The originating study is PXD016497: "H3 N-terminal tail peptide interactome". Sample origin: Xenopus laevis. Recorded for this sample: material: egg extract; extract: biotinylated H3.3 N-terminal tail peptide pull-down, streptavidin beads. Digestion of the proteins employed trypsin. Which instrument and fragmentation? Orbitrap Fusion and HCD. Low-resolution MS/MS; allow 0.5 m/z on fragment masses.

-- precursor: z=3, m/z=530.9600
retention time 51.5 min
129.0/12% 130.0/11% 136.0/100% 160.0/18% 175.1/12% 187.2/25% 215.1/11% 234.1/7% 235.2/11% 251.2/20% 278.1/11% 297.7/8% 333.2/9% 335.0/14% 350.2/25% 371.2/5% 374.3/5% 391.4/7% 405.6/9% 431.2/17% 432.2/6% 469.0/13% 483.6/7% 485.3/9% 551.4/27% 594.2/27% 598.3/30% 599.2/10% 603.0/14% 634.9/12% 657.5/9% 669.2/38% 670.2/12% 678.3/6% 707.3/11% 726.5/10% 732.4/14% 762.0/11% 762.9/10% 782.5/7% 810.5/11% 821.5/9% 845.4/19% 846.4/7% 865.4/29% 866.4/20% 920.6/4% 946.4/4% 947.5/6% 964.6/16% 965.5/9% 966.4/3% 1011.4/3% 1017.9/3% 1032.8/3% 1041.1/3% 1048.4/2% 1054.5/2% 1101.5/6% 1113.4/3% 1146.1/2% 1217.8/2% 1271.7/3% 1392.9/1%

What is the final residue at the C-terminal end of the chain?
That is lysine (K).

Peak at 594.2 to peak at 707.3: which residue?
Measured gap 113.1 versus residue mass 113.1: a match to leucine or isoleucine (L/I).

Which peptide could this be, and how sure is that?
* GGYVLHVGTLYGNLK - very strong, 99%

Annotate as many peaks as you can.
129.0 (y1-H2O), 136.0 (imm. Y), 278.1 (b3), 297.7 (y5++), 374.3 (y3), 405.6 (y11+++), 431.2 (y4), 432.2 (y4 M+1), 551.4 (y10++), 594.2 (y5), 657.5 (y12++ or b13-H2O++), 707.3 (y6), 865.4 (y8), 946.4 (y9-H2O), 947.5 (y9-NH3), 964.6 (y9), 965.5 (y9 M+1), 1101.5 (y10), 1217.8 (b12)

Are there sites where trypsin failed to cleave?
No site was missed.

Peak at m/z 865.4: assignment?
m/z 865.4 corresponds to y8, i.e. the last 8 residues (GTLYGNLK), charge 1+.

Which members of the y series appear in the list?
y3, y4, y5, y6, y8, y9, y10 and y11.